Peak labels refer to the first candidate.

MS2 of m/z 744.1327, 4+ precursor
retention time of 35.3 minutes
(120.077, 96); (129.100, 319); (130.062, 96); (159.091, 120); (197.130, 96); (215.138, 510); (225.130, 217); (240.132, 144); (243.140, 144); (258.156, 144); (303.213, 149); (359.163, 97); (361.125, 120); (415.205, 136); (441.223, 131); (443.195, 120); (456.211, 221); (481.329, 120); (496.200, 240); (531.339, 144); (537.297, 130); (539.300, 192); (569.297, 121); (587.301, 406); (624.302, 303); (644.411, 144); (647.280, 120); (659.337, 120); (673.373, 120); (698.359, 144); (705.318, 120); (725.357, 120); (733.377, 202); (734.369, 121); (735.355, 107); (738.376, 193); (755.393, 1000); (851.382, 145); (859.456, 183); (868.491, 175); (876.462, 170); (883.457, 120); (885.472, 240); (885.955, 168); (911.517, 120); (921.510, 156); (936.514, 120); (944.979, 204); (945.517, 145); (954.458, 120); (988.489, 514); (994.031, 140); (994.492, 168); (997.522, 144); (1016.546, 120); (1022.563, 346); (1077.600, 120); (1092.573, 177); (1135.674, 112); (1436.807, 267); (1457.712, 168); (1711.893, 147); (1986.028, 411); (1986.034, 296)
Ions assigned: 303.213 = y(2)+; 644.411 = y(5)+; 921.510 = y(7)+; 1022.563 = y(8)+; 944.979 = y(17)++; 1986.028 = y(18)+; 673.373 = b(6)+; 859.456 = b(7)+; 988.489 = b(8)+; 159.091 = W immonium
Call: GKVTLC[Propionamide]WEPPLNDGGAEITNYIVEKR, probability 90%
Mods: propionamide on C6 | Chemical formula: C132H209N35O41S | Precursor error: -1.6 ppm | Explained intensity: 19% | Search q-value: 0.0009 | Source protein: Titin (A0A8P4FY84) | Position in protein: 20236-20261 | Taxon: Dicentrarchus labrax | Precursor neutral mass: 2972.502 Da | Order taken from the database: G1-C6, P10-I18, N20-Y21, I22-E24, K25-R26

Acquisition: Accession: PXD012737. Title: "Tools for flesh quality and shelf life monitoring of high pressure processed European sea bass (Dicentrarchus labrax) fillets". The sample was obtained from Dicentrarchus labrax. Proteins were cut into peptides with trypsin. Acquisition was done on TripleTOF 5600.